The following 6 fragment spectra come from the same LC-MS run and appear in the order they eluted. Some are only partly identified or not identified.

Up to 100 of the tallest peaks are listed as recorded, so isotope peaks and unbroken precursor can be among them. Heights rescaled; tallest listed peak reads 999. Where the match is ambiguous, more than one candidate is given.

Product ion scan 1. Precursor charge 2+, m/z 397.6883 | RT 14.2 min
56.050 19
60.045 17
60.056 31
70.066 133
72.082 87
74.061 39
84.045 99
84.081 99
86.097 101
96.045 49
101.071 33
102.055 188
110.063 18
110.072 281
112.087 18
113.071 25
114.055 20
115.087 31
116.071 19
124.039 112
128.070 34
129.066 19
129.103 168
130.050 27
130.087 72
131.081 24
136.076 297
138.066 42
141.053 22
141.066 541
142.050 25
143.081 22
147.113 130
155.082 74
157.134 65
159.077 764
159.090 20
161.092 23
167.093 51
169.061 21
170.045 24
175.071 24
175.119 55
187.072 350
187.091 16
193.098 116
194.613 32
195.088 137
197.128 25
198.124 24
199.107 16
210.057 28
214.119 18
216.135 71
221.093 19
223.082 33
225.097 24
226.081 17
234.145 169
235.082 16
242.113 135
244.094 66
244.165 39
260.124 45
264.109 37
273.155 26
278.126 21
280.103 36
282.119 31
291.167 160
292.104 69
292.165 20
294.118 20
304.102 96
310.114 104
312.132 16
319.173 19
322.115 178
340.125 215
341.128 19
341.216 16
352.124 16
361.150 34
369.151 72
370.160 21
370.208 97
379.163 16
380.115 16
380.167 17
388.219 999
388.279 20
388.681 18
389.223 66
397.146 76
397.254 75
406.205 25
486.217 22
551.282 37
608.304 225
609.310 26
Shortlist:
  GEGYPGSK (very likely, 95%)
Matched peaks: 388.219 is y4 | 159.077 is a2 | 187.072 is b2 | 136.076 is imm. Y | 608.304 is y6 | 102.055 is imm. E | 234.145 is y2 | 129.103 is y1-H2O | 291.167 is y3 | 242.113 is int. PGS | 70.066 is imm. P | 147.113 is y1 | 193.098 is int. GY-CO | 84.045 is imm. E-H2O | 84.081 is imm. K-NH3 | 370.208 is y4-H2O | 155.082 is int. PG | 130.087 is y1-NH3 | 216.135 is y2-H2O | 389.223 is y4 13C | 244.094 is b3 | 551.282 is y5 | 194.613 is y4²⁺ | 273.155 is y3-H2O | 609.310 is y6 13C | 169.061 is b2-H2O | 221.093 is int. GY | 388.681 is parent-H2O²⁺ | 60.045 is imm. S | 226.081 is b3-H2O

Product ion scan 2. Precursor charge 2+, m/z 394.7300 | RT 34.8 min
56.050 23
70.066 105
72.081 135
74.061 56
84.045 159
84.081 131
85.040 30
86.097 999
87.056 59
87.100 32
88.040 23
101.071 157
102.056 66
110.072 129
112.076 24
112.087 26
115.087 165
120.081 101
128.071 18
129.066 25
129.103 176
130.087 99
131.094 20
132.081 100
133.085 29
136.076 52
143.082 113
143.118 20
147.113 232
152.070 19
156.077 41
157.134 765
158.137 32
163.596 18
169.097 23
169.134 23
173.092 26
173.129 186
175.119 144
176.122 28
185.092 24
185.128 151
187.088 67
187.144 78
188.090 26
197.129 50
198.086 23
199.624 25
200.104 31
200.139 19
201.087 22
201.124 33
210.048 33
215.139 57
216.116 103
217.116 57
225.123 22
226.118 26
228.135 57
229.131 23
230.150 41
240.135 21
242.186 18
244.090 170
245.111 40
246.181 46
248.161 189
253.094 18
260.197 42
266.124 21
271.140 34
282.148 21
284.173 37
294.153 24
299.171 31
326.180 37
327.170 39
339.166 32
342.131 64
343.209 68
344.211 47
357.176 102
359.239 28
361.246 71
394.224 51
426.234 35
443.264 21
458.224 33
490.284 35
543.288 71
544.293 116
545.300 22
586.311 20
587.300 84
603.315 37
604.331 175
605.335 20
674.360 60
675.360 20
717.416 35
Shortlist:
  ALNELTK (very likely, 95%)
Matched peaks: 86.097 is imm. L/I | 157.134 is a2 | 147.113 is y1 | 248.161 is y2 | 129.103 is y1-H2O | 604.331 is y5 | 84.045 is imm. E-H2O | 185.128 is b2 | 84.081 is imm. K-NH3 | 357.176 is int. LNE | 130.087 is y1-NH3 | 587.300 is y5-NH3 | 361.246 is y3 | 102.056 is imm. E | 87.056 is imm. N | 74.061 is imm. T | 230.150 is y2-H2O | 490.284 is y4 | 717.416 is y6 | 458.224 is int. NELT | 87.100 is imm. L/I 13C | 339.166 is int. LNE-H2O | 158.137 is a2 13C | 299.171 is b3 | 294.153 is y5-NH3²⁺ | 282.148 is b3-NH3 | 605.335 is y5 13C

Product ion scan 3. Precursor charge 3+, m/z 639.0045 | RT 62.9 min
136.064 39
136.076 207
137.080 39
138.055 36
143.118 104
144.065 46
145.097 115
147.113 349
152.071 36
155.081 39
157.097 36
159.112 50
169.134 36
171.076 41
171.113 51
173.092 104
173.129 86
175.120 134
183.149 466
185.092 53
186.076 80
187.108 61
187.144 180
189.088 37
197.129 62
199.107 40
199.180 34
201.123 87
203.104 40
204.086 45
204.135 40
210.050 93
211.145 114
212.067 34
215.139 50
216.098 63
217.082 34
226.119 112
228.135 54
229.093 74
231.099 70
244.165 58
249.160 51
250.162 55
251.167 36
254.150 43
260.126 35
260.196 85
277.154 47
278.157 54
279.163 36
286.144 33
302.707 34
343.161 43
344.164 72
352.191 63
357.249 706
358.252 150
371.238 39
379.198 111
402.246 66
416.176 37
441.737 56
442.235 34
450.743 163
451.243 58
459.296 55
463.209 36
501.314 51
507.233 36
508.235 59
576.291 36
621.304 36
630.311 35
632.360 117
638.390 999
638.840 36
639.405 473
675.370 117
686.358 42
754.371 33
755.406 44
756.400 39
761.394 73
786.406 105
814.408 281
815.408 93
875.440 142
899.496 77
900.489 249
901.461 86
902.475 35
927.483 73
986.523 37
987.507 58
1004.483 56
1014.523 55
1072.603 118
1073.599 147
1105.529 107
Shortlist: unassigned

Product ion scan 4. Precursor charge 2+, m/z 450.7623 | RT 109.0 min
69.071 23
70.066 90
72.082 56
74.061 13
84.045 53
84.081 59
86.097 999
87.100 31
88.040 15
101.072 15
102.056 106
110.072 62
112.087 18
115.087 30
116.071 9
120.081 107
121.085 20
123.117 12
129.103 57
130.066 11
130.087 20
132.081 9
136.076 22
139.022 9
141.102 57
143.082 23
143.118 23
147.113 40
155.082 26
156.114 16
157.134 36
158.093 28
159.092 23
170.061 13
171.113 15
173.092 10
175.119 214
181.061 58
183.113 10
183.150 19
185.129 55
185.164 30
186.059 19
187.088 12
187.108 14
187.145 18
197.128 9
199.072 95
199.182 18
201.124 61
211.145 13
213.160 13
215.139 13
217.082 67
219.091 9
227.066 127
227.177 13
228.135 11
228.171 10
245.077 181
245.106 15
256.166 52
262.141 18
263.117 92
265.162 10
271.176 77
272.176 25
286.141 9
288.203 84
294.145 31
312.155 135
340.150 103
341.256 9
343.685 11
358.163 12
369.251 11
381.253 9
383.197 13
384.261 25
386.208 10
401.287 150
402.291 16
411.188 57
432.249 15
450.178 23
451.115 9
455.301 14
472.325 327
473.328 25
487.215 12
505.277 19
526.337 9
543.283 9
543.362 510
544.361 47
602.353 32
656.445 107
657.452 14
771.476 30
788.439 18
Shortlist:
  EDIAALLR (near certain, 98%)
Matched peaks: 86.097 is imm. L/I | 543.362 is y5 | 472.325 is y4 | 175.119 is y1 | 245.077 is b2 | 401.287 is y3 | 227.066 is b2-H2O | 656.445 is y6 | 102.056 is a1 | 340.150 is b3-H2O | 288.203 is y2 | 271.176 is y2-NH3 | 217.082 is a2 | 411.188 is b4-H2O | 185.129 is int. IA | 84.045 is imm. E-H2O | 256.166 is int. IAA | 544.361 is y5 13C | 157.134 is int. IA-CO | 87.100 is imm. L/I 13C | 771.476 is y7 | 115.087 is int. AA-CO | 158.093 is y1-NH3 | 272.176 is y2-NH3 13C | 384.261 is y3-NH3 | 473.328 is y4 13C | 143.082 is int. AA | 112.087 is imm. R-NH3 | 199.182 is int. LL-CO | 402.291 is y3 13C | 88.040 is imm. D | 455.301 is y4-NH3 | 657.452 is y6 13C | 227.177 is int. LL | 358.163 is b3 | 369.251 is int. IAAL | 526.337 is y5-NH3

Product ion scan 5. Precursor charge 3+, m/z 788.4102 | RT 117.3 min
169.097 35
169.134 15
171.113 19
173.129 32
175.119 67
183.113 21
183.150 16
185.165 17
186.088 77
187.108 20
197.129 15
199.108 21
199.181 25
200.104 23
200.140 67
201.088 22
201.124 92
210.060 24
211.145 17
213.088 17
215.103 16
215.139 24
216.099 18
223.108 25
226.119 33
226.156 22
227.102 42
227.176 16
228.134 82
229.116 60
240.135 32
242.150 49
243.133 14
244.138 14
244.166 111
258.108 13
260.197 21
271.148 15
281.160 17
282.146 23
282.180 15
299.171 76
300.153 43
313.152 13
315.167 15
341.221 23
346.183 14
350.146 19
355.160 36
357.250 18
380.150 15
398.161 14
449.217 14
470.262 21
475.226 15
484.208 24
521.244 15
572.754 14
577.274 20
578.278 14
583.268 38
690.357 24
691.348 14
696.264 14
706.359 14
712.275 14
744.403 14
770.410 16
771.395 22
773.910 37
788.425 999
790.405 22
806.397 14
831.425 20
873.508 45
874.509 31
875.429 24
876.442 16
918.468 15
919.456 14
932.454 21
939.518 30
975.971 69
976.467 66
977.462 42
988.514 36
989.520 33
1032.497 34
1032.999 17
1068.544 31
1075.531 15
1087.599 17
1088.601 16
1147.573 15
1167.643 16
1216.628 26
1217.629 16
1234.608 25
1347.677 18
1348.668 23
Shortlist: none found

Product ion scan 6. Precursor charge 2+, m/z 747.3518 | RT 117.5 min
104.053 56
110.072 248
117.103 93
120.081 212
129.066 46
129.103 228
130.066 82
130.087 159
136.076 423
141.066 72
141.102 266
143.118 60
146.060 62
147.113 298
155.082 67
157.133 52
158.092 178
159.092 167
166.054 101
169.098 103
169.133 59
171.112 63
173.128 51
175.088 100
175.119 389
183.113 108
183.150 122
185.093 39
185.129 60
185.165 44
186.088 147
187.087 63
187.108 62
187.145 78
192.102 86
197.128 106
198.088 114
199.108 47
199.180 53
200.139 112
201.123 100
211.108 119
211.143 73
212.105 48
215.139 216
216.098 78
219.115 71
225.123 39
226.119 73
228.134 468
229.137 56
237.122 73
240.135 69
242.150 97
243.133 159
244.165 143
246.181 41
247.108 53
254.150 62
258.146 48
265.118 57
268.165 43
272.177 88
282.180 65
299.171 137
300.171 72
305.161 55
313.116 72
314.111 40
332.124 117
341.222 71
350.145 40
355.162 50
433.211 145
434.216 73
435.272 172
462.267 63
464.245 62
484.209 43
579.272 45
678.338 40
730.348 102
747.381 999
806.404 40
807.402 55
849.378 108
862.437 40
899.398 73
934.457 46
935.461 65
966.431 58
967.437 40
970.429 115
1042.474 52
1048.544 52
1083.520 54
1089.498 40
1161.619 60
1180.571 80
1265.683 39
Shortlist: no reliable match

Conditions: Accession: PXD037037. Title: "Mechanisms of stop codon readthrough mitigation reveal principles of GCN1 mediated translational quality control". The study's record names Caenorhabditis elegans and Homo sapiens. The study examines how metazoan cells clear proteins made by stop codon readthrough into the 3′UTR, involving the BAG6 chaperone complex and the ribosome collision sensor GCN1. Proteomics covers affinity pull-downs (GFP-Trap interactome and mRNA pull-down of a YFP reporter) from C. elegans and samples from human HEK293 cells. Proteolysis was carried out with trypsin. Precursors were fragmented using HCD; instrument: Q Exactive HF.